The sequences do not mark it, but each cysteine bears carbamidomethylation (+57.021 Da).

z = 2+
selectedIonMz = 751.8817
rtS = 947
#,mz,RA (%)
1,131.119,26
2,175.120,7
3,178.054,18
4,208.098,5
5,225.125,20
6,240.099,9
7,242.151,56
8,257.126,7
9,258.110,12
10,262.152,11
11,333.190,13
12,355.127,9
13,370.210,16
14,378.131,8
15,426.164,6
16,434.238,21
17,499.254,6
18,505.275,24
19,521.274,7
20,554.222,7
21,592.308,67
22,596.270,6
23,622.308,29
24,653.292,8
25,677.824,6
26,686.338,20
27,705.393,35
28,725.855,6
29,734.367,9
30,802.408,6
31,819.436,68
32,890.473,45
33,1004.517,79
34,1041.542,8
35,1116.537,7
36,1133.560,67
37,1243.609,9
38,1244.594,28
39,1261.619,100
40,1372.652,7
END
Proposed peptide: LQQENANLSATASR [very strong]
Modified residues: none | Formula: C60H103N21O24 | Theoretical neutral mass: 1501.7485 Da | Bond coverage: 12 of 13 | From protein: Flagellar motor rotation protein MotB (motB, Q1PWX8) | Measured neutral mass: 1501.749 Da
Peak identities: 175.120 y(1), 262.152 y(2), 333.190 y(3), 434.238 y(4), 505.275 y(5), 592.308 y(6), 705.393 y(7), 819.436 y(8), 890.473 y(9), 1004.517 y(10), 1133.560 y(11), 1261.619 y(12), 242.151 b(2), 370.210 b(3), 499.254 b(4), 802.408 y(8)-NH3, 1116.537 y(11)-NH3, 1243.609 y(12)-H2O, 1244.594 y(12)-NH3, 622.308 y(12)-H2O^2+, 1372.652 y(13)-NH3, 686.338 y(13)-H2O^2+, 225.125 b(2)-NH3, 596.270 b(5)-NH3, 240.099 internal QE-H2O, 257.126 internal QQ, 258.110 internal QE

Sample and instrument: Organism: Candidatus Kuenenia stuttgartensis. Conditions of this sample: run type: fraction series; strain: CSTR1; material: cell extract; extract: size exclusion fraction F4 (0.5 mL); fraction: F4. Cleaved with trypsin. Instrument: Orbitrap Fusion, HCD.